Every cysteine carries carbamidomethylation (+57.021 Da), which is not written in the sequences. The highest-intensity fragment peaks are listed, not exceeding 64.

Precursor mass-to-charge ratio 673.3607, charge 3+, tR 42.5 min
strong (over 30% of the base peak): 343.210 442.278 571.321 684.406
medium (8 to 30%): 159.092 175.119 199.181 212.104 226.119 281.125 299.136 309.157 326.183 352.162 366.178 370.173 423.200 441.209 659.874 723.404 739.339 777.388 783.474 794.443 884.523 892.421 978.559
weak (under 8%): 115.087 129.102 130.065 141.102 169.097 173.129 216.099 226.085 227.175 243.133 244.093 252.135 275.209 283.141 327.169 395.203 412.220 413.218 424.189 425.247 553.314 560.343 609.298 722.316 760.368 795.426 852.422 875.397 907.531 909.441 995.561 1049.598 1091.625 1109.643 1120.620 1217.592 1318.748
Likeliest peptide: APNSAPSNLGPQTVLEVPAR (99%)
PTMs: none
Monoisotopic mass: 2017.0593 Da
Precursor mass error: +0.5 ppm
Explained intensity: 73%
Bonds covered: 14 of 19
Measured neutral mass: 2017.060 Da
Explained peaks: 684.406 [y6], 442.278 [y4], 571.321 [y5], 343.210 [y3], 309.157 [int PQT-H2O], 884.523 [y8], 226.119 [int PQ], 783.474 [y7], 326.183 [y3-NH3], 441.209 [b5], 212.104 [int PN], 423.200 [b5-H2O], 175.119 [y1], 281.125 [int PNS-H2O], 299.136 [int PNS], 892.421 [b10-NH3], 370.173 [b4], 352.162 [b4-H2O], 739.339 [b8], 283.141 [b3], 909.441 [b10], 412.220 [int PSNL], 553.314 [y5-H2O], 413.218 [a5], 169.097 [b2], 1217.592 [b13-H2O], 243.133 [int LE], 327.169 [int PQT], 1109.643 [y10], 995.561 [y9-NH3], 425.247 [y4-NH3], 141.102 [a2], 722.316 [b8-NH3], 852.422 [b9], 1091.625 [y10-H2O]

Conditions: The origin of the sample is Homo sapiens. Fragmentation was carried out by HCD.